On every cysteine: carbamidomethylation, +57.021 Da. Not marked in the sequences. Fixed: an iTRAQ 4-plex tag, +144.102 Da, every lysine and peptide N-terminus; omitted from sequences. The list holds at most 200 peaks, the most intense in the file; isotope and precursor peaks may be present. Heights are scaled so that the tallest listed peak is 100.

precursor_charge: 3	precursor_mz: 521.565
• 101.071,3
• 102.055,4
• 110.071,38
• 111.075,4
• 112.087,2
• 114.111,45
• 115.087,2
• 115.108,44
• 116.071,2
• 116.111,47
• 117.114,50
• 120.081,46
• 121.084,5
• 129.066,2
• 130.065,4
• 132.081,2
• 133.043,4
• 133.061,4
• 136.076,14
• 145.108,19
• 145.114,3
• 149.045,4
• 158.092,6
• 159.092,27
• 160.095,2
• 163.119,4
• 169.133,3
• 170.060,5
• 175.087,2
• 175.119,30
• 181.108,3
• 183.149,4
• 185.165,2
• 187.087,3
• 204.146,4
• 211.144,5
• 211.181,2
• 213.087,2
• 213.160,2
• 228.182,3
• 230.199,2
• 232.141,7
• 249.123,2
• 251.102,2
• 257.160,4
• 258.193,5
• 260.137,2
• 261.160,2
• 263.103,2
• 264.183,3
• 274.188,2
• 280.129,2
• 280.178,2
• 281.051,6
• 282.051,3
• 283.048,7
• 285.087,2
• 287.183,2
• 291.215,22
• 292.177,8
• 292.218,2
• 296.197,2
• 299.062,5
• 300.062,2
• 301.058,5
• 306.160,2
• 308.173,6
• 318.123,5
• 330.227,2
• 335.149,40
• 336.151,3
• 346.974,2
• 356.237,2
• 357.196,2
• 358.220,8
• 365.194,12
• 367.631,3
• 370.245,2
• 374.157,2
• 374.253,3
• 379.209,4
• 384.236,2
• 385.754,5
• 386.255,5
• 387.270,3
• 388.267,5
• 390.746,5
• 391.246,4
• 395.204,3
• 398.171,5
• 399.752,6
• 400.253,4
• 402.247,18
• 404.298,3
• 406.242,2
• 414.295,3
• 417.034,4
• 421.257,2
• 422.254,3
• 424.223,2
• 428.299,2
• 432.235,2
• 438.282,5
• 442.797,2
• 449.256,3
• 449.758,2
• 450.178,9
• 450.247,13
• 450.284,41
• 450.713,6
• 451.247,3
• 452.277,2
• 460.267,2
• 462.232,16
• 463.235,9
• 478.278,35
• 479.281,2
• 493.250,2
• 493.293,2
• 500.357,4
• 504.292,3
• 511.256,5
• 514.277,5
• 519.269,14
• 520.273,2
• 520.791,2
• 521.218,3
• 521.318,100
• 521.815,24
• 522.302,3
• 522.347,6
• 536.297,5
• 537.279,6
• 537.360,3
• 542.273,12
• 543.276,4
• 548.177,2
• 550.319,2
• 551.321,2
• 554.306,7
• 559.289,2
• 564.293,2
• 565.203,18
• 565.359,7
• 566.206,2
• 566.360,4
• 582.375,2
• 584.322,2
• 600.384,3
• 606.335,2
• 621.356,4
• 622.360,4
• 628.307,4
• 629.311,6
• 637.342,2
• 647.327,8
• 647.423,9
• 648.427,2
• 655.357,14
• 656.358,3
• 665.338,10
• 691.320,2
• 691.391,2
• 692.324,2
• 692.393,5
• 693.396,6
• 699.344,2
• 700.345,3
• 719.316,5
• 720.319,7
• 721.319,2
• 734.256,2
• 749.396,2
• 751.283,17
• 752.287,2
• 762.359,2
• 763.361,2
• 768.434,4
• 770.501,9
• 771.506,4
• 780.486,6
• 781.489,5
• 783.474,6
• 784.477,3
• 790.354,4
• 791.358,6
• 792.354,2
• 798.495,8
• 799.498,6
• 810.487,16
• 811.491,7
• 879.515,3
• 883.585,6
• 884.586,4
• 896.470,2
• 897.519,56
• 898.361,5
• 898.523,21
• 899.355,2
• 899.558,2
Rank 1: FSASQFWDDCR
Match probability: 99%
Molecular formula: C66[13C]3H95N18[15N]O21S
Monoisotopic mass: 1561.6742 Da
Matched intensity: 35%
Source protein: Long-chain fatty acid transport protein 2 (Slc27a2, O35488)
Location: 292-302
Taxon: Mus musculus
Stretches of unproven order: none
Explained peaks: 175.119 y1, 335.149 y2, 450.178 y3, 565.203 y4, 751.283 y5, 292.177 b1, 379.209 b2, 450.247 b3, 537.279 b4, 665.338 b5, 158.092 y1-NH3, 318.123 y2-NH3, 548.177 y4-NH3, 734.256 y5-NH3, 367.631 y5-NH3²⁺, 432.235 b3-H2O, 519.269 b4-H2O, 647.327 b5-H2O, 264.183 a1, 422.254 a3, 637.342 a5, 101.071 Q immonium, 112.087 R-NH3 immonium, 120.081 F immonium, 133.043 C(cam) immonium, 159.092 W immonium, 145.108 intact tag, 114.111 reporter ion, 115.108 reporter ion, 116.111 reporter ion, 117.114 reporter ion, 121.084 F immonium+i, 160.095 W immonium+i, 336.151 y2+i, 451.247 b3+i, 520.273 b4-H2O+i, 566.206 y4+i, 752.287 y5+i

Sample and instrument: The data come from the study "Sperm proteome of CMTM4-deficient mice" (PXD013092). Sample species: Mus musculus. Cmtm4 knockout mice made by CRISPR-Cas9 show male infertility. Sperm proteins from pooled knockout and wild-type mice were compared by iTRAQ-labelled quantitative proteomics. The digestion used trypsin. Spectra from Q Exactive.